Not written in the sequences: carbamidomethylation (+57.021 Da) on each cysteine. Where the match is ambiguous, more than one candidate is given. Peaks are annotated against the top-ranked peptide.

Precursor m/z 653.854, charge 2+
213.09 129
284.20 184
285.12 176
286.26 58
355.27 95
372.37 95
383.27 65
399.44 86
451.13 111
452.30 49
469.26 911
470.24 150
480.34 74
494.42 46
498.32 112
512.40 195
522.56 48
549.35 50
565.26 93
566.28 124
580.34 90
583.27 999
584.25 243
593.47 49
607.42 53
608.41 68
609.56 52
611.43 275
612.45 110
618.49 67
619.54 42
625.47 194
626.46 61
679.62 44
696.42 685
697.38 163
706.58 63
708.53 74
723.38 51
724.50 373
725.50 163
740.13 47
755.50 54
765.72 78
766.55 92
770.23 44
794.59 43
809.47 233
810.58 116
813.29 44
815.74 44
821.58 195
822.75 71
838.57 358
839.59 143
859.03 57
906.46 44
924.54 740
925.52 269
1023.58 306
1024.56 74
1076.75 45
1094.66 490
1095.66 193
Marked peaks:
mz,ion
372.37,y3 +SHE
469.26,y4 +P
583.27,y5 +N
696.42,y6 +L
809.47,y7 +L
924.54,y8 +D
1023.58,y9 +V
512.40,y9 2+
1094.66,y10 +A
213.09,b2 +VL
284.20,b3 +A
383.27,b4 +V
498.32,b5 +D
611.43,b6 +L
724.50,b7 +L
838.57,b8 +N
580.34,b11 2+ +PSH
565.26,y5-H2O
566.28,y5-NH3
906.46,y8-H2O
480.34,b5-H2O
593.47,b6-H2O
706.58,b7-H2O
821.58,b8-NH3
470.24,y4 M+1
584.25,y5 M+1
612.45,b6 M+1
697.38,y6 M+1
725.50,b7 M+1
810.58,y7 M+1
822.75,b8-NH3 M+1
839.59,b8 M+1
925.52,y8 M+1
1024.56,y9 M+1
1095.66,y10 M+1
Candidate: VLAVDLLNPSHE [0.99]
Mods: none | Monoisotopic mass: 1305.6929 Da | Share of listed intensity explained: 81% | Bond coverage: 9 of 11 | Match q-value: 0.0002 | Protein: Small ribosomal subunit protein eS27 (rps27, O74330) | Species: Schizosaccharomyces pombe | Precursor neutral mass: 1305.693 Da | Residues the ladder does not order: V1-L2, S10-H11

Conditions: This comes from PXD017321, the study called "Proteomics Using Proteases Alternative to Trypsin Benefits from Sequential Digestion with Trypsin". Sample species: Schizosaccharomyces pombe OY26. Sample conditions: strain: oy26; material: whole cell lysate; extract: in-gel digest with GluC. The protease here was Glu-C. For these measurements the instrument was LTQ Orbitrap Elite and fragmentation was done by CID. Low-resolution MS/MS; allow 0.5 m/z on fragment masses.